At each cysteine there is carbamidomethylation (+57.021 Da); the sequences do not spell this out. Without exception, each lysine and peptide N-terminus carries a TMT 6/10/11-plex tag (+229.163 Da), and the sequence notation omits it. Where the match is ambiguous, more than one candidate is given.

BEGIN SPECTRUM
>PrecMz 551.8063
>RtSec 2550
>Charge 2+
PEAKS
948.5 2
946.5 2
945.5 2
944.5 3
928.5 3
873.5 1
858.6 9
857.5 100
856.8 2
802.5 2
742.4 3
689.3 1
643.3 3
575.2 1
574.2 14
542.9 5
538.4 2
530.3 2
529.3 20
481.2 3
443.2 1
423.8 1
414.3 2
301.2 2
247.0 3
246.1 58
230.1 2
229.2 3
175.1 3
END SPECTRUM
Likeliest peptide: ALDNVDAR
Chance of being right: 99%
Modifications: only the fixed ones
Formula: C43[13C]4H80N13[15N]O16
Bond coverage: 7 of 7
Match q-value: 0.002
Taxon: Homo sapiens
Cleavage: one end was not made by the enzyme
Stretches of unproven order: none
Ions assigned: 175.1 (y1) | 246.1 (y2) | 574.2 (y5) | 802.5 (y7) | 301.2 (b1) | 414.3 (b2) | 529.3 (b3) | 643.3 (b4) | 742.4 (b5) | 857.5 (b6) | 928.5 (b7) | 229.2 (y2-NH3) | 443.2 (y4-NH3) | 542.9 (precursor-H2O^2+) | 530.3 (b3 isotope) | 575.2 (y5 isotope) | 858.6 (b6 isotope)

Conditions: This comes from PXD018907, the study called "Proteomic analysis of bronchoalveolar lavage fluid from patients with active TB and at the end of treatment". This sample is of Homo sapiens origin. BALF supernatant filtered, concentrated, albumin/IgG depleted, acetone precipitated, FASP trypsin digestion, TMT 10-plex labelling, pooled, C18 StageTip high-pH fractionation (10 fractions); nanoLC C18, Orbitrap Fusion Lumos, positive DDA SPS-MS3. Recorded for this sample: material: bronchoalveolar lavage fluid supernatant; mixed groups: active TB pretreatment and end of treatment in one TMT set; extract: albumin and IgG depleted, C18 StageTip fractionated peptides; fraction: fraction 2. Protease: trypsin. Spectra were acquired by CID fragmentation; the instrument was Orbitrap Fusion Lumos. Fragments were measured at unit resolution, so match them within 0.5 m/z.